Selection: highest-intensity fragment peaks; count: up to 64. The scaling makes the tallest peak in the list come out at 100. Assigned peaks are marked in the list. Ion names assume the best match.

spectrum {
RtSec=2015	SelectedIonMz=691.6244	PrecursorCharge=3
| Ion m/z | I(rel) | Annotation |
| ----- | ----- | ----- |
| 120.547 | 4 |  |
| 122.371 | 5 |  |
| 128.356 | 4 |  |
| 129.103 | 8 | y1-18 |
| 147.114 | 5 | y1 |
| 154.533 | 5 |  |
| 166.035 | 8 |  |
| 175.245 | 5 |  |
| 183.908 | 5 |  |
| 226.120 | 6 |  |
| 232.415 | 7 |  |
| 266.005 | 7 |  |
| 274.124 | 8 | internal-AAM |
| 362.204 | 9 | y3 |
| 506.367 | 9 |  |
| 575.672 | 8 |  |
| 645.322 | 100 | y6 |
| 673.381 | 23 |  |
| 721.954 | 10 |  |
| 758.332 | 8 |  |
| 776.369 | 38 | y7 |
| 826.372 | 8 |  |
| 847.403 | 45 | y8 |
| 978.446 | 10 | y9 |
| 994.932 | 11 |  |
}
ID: MMQEQM[+15.9949]TGAAMAMPADTNK (35%); alternatively MM[+15.9949]QEQMTGAAMAMPADTNK (30%); alternatively M[+15.9949]MQEQMTGAAMAMPADTNK (25%)
Protein: ER membrane protein complex subunit 3 (EMC3, Q9P0I2); Taxon: Homo sapiens

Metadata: Source organism: Homo sapiens. Protein cleavage by trypsin. Fragmentation: HCD.